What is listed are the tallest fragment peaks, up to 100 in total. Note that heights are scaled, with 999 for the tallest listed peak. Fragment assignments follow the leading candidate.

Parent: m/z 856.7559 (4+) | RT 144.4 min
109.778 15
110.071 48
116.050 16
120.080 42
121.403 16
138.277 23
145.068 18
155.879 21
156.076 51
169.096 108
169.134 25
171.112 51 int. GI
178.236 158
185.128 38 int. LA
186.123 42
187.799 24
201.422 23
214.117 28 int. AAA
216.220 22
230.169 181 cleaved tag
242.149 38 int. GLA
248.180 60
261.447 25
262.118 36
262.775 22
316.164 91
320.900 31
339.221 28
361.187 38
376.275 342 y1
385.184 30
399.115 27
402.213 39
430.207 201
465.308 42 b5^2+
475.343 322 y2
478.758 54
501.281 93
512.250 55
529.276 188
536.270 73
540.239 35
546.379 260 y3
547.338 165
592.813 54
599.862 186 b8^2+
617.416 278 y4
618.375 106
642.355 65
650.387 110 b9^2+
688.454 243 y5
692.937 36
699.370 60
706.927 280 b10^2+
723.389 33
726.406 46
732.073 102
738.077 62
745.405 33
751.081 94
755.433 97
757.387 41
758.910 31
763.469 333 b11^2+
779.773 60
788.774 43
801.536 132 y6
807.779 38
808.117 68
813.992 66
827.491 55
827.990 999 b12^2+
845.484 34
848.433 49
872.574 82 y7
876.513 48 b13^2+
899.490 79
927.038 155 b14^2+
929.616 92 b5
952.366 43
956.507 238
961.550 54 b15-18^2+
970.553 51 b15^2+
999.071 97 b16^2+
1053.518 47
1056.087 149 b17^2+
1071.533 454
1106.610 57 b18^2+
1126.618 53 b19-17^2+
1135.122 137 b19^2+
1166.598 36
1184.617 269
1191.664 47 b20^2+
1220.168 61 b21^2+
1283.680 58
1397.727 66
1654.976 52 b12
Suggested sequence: [+229.1629]-AGTLK[+229.1629]PGDTIIEPTSGNTGIGLALAAAVK[+229.1629] (confident)
Modified residues: a TMT 6/10/11-plex tag on the N-terminus, a TMT 6/10/11-plex tag on K5 and a TMT 6/10/11-plex tag on K29
Formula: C144[13C]12H266N35[15N]3O46
Precursor mass error: -0.4 ppm
Bond coverage: 22 of 28
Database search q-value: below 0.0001
Protein: Cystathionine beta-synthase (CBS, A0ABI7ZK01)
Protein positions: 372-400
Protein's organism: Felis catus
Measured neutral mass: 3422.994 Da
Order taken from the database: A1-K5, P6-D8

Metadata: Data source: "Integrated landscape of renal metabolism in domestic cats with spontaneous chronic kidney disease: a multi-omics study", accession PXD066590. The sample is from Felis catus. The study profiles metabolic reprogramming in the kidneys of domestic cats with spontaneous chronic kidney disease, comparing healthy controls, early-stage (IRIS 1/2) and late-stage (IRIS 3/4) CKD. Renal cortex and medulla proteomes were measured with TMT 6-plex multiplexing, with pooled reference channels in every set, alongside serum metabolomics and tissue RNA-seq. Recorded for this sample: material: kidney cortex. Cleaved with trypsin. The instrument used was Orbitrap Fusion Lumos.